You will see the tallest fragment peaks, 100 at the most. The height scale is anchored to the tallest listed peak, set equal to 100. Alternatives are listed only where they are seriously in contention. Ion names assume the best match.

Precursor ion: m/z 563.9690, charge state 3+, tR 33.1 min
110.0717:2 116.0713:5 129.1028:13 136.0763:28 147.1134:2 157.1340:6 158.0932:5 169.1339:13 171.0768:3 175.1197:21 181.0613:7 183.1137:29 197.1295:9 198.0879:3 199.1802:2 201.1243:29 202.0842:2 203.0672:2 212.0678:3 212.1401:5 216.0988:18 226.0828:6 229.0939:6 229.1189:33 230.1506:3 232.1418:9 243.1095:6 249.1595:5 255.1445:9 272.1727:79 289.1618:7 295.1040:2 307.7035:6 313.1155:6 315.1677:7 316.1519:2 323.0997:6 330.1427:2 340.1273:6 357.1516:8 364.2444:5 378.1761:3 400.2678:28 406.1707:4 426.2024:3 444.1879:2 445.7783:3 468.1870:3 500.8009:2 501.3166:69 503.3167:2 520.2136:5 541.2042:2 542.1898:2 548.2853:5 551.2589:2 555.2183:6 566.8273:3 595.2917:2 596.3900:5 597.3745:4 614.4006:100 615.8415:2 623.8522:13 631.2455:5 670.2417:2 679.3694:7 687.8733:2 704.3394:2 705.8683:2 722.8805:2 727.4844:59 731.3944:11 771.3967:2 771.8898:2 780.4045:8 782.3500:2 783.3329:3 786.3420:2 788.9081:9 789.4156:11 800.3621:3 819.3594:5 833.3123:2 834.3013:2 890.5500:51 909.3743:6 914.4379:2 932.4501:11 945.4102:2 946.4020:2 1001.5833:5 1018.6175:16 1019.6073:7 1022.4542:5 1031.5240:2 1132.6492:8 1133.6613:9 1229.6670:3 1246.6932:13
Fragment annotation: y(1) +R at 175.1197 | y(2) +P at 272.1727 | y(3) +K at 400.2678 | y(4) +T at 501.3166 | y(5) +L at 614.4006 | y(5)^2 at 307.7035 | y(6) +I at 727.4844 | y(6)^2 at 364.2444 | y(7) +Y at 890.5500 | y(7)^2 at 445.7783 | y(8) +Q at 1018.6175 | y(9) +N at 1132.6492 | y(9)^2 at 566.8273 | y(10) +N at 1246.6932 | y(10)^2 at 623.8522 | y(11)^2 +Q at 687.8733 | y(12)^2 +S at 731.3944 | y(13)^2 +D at 788.9081 | b(2) +ID at 229.1189 | b(3) +S at 316.1519 | b(7) at 800.3621 | y(1)-NH3 at 158.0932 | y(2)-NH3 at 255.1445 | y(5)-H2O at 596.3900 | y(5)-NH3 at 597.3745 | y(8)-NH3 at 1001.5833 | y(8)-H2O^2 at 500.8009 | y(10)-NH3 at 1229.6670 | y(11)-NH3^2 at 679.3694 | y(12)-NH3^2 at 722.8805 | y(13)-NH3^2 at 780.4045 | b(4)-H2O at 426.2024 | b(7)-H2O at 782.3500 | b(7)-NH3 at 783.3329 | b(8)-H2O at 945.4102 | b(8)-NH3 at 946.4020 | a(2) at 201.1243 | internal-SQ-H2O at 198.0879 | internal-DS at 203.0672 | internal-TK-H2O at 212.1401 | internal-SQ at 216.0988 | internal-NN at 229.0939 | internal-TK at 230.1506 | internal-QN at 243.1095 | internal-SQN at 330.1427 | internal-QNN at 357.1516 | internal-NQY at 406.1707 | internal-SQNN at 444.1879 | internal-NNQY at 520.2136 | imm Y at 136.0763 | y(13)^2 isotope at 789.4156 | y(9) isotope at 1133.6613
Assignment: IDSQNNQYILTKPR
Chance of being right: 99%
Modifications: none | Matched intensity: 76% | Protein match: Transmembrane and coiled-coil domain-containing protein 3 (TMCO3, Q6UWJ1) | Position in protein: 246-259 | Precursor neutral mass: 1688.885 Da | Order not fixed by the main ion series: none

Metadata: The sample material stems from Homo sapiens. The fragmentation method was HCD.